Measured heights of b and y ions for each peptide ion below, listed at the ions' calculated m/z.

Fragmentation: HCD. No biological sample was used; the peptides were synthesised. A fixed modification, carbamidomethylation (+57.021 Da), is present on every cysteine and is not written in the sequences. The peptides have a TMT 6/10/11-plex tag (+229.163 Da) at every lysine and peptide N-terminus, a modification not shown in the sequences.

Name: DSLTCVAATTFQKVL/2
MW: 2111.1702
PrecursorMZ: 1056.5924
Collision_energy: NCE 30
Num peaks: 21
231.170 77 y(2)
345.197 960 b(1)
432.229 346 b(2)
545.313 577 b(3)
588.428 307 y(3)
646.361 423 b(4)
716.487 269 y(4)
806.392 538 b(5)
863.555 230 y(5)
905.460 615 b(6)
941.511 999 b(13)^2
964.603 269 y(6)
976.497 538 b(7)
991.045 999 b(14)^2
1065.651 423 y(7)
1136.688 346 y(8)
1148.582 192 b(9)
1207.725 500 y(9)
1306.793 154 y(10)
1466.824 115 y(11)
1567.872 115 y(12)

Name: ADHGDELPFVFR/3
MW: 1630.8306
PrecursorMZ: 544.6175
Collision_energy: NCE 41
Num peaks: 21
175.119 140 y(1)
277.150 320 b(3)^2
301.207 30 b(1)
305.661 160 b(4)^2
322.187 50 y(2)
333.192 40 y(5)^2
363.174 999 b(5)^2
416.234 480 b(2)
421.256 100 y(3)
427.696 240 b(6)^2
484.238 30 b(7)^2
553.293 70 b(3)
568.324 170 y(4)
610.315 30 b(4)
665.377 440 y(5)
725.342 130 b(5)
778.461 40 y(6)
854.384 60 b(6)
907.504 30 y(7)
1022.531 10 y(8)
1079.552 20 y(9)

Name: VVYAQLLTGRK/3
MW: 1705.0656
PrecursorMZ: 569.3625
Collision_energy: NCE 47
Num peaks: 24
295.203 30 y(3)^2
329.239 919 b(1)
345.727 40 y(4)^2
376.276 569 y(1)
428.307 899 b(2)
458.811 30 y(6)^2
522.840 30 y(7)^2
558.359 80 y(8)^2
589.398 30 y(3)
591.370 999 b(3)
639.890 130 y(9)^2
662.407 669 b(4)
665.906 30 b(10)^2
689.424 140 y(10)^2
690.446 150 y(4)
790.466 539 b(5)
803.530 130 y(5)
903.550 100 b(6)
916.614 120 y(6)
1044.673 80 y(7)
1115.710 130 y(8)
1174.703 20 b(9)
1278.773 70 y(9)
1377.842 80 y(10)

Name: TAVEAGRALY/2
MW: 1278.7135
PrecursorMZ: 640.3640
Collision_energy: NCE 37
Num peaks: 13
331.218 424 b(1)
402.255 494 b(2)
501.323 394 b(3)
522.303 61 y(4)
579.325 131 y(5)
630.366 706 b(4)
650.362 757 y(6)
701.403 242 b(5)
758.425 999 b(6)
779.405 303 y(7)
878.473 303 y(8)
914.526 101 b(7)
949.510 626 y(9)

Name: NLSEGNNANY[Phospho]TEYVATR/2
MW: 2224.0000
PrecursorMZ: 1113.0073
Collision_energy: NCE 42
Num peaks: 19
175.119 420 y(1)
276.167 110 y(2)
344.213 999 b(1)
347.204 190 y(3)
446.272 140 y(4)
457.297 380 b(2)
544.329 290 b(3)
609.336 310 y(5)
673.372 210 b(4)
730.393 90 b(5)
738.378 60 y(6)
839.426 70 y(7)
844.436 140 b(6)
958.479 180 b(7)
1029.516 120 b(8)
1143.559 80 b(9)
1267.535 60 y(10)
1381.578 30 y(11)
1552.643 30 y(13)

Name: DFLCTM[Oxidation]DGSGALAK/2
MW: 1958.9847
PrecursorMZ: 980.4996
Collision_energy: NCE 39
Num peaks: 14
345.197 999 b(1)
376.276 679 y(1)
447.313 420 y(2)
492.266 699 b(2)
560.397 190 y(3)
605.350 599 b(3)
631.434 70 y(4)
688.456 170 y(5)
765.380 230 b(4)
775.488 70 y(6)
832.509 659 y(7)
866.428 150 b(5)
947.536 170 y(8)
1128.490 20 b(7)